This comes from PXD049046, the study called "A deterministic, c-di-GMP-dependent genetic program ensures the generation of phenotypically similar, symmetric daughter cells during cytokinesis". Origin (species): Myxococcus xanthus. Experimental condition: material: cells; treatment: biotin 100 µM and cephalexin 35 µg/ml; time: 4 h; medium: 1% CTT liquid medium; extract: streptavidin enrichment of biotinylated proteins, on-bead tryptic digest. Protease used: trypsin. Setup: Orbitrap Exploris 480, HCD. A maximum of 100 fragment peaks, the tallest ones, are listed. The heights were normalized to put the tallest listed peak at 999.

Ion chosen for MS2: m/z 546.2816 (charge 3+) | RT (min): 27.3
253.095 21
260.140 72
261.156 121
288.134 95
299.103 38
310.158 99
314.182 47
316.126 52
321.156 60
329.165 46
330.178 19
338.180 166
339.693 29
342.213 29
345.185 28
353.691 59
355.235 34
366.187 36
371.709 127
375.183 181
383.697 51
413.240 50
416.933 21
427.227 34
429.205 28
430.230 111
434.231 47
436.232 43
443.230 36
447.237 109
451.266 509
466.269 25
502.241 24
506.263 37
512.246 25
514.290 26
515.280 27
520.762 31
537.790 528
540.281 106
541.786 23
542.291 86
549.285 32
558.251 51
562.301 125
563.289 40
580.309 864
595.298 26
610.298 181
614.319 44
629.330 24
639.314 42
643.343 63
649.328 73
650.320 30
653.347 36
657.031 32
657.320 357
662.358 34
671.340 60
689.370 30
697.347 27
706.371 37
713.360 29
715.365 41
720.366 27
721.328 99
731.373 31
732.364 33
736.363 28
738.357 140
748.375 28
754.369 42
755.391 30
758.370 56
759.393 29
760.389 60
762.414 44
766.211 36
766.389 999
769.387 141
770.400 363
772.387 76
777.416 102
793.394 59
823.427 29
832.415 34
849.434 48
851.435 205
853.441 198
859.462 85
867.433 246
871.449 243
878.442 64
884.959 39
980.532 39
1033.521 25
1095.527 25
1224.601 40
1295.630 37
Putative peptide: VGGKAEDLTWELYR
Certainty: firm
Other candidates: none in contention
Mods: none
Precursor error: -1.6 ppm
Bonds covered: 10 of 13
Species: Myxococcus xanthus
Residues the ladder does not order: G2-K4, Y13-R14
Peak annotations: 338.180 y2 | 451.266 y3 | 580.309 y4 | 766.389 y5 | 383.697 y5++ | 867.433 y6 | 980.532 y7 | 1095.527 y8 | 1224.601 y9 | 1295.630 y10 | 769.387 y13++ | 342.213 b4 | 542.291 b6 | 657.320 b7 | 329.165 b7++ | 770.400 b8 | 871.449 b9 | 436.232 b9++ | 650.320 b12++ | 321.156 y2-NH3 | 562.301 y4-H2O | 563.289 y4-NH3 | 748.375 y5-H2O | 375.183 y5-NH3++ | 849.434 y6-H2O | 732.364 y12-NH3++ | 760.389 y13-H2O++ | 639.314 b7-H2O | 853.441 b9-H2O | 427.227 b9-H2O++ | 520.762 b10-NH3++ | 540.281 precursor-H2O+++ | 260.140 internal-TW-CO | 288.134 internal-TW | 314.182 internal-GGKA | 316.126 internal-WE